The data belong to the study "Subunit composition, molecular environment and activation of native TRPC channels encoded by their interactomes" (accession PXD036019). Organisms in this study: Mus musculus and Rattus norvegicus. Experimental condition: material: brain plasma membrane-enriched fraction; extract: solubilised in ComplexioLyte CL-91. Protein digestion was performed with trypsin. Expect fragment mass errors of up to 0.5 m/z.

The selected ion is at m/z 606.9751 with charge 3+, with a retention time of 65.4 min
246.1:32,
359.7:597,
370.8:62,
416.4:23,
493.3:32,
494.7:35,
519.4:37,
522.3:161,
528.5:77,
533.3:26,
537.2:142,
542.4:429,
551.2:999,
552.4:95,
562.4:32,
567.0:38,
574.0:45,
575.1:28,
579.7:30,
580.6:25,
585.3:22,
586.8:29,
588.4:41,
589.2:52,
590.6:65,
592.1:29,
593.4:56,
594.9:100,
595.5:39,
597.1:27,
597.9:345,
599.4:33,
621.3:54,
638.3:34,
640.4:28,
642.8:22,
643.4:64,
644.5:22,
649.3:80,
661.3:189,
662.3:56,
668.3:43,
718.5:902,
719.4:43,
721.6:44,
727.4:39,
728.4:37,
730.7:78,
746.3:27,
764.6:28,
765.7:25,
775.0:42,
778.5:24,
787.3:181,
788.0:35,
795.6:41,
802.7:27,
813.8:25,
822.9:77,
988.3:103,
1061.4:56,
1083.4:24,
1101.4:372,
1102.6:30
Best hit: RAWNTEDDLPVYLAR
Chance of being right: 99%
Other possibilities: none found
Elemental formula: C81H123N23O25
Monoisotopic mass: 1817.9060 Da
Precursor error: -1.4 ppm
Explained intensity: 62%
Backbone bonds with an ion: 6 of 14
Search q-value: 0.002
What each peak is: y(2) 246.1, y(6)++ 359.7, y(7)++ 416.4, b(8)++ 494.7, y(4) 522.3, b(9)-H2O++ 542.4, b(9)++ 551.2, y(5) 621.3, b(11)++ 649.3, y(6) 718.5, y(6) isotope 719.4, b(13)++ or y(13)-H2O++ 787.3, b(8) 988.3, y(9) 1061.4, b(9) 1101.4, b(9) isotope 1102.6